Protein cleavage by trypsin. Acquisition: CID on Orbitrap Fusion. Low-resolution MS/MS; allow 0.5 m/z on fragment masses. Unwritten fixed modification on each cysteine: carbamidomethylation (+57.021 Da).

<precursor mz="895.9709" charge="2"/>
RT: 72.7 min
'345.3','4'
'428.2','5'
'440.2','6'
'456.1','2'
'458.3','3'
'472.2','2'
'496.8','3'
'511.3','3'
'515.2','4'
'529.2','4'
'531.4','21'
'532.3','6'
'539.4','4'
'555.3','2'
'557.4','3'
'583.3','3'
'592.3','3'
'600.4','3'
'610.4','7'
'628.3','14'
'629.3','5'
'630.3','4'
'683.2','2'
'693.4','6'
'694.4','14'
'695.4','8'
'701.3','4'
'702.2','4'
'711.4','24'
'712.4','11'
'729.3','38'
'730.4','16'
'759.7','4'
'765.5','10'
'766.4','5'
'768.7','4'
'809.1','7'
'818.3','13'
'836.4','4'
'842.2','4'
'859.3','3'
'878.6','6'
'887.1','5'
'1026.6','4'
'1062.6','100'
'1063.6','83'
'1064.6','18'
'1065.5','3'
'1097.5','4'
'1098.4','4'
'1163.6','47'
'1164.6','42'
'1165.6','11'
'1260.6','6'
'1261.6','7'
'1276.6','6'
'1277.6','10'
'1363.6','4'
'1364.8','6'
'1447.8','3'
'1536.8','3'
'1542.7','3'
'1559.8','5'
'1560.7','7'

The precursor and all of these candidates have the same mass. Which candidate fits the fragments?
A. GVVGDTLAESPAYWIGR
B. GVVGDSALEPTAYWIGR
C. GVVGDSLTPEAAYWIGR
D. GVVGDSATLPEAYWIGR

Candidate C.

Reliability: firm
Ion assignments:
y3	345.3
y4	531.4
y5	694.4
y6	765.5
y7	836.4
y9	1062.6
y10	1163.6
y11	1276.6
y12	1363.6
b5	428.2
b6	515.2
b7	628.3
b8	729.3
b11	1026.6
b12	1097.5
b13	1260.6
b15	1559.8
b7-18	610.4
b8-18	711.4
a7	600.4
y15^2+ or y7-18	818.3
precursor-18^2+	887.1
y4 isotope	532.3
b7 isotope	629.3
y5 isotope	695.4
b8-18 isotope	712.4
b8 isotope	730.4
y6 isotope	766.4
y9 isotope	1063.6
y10 isotope	1164.6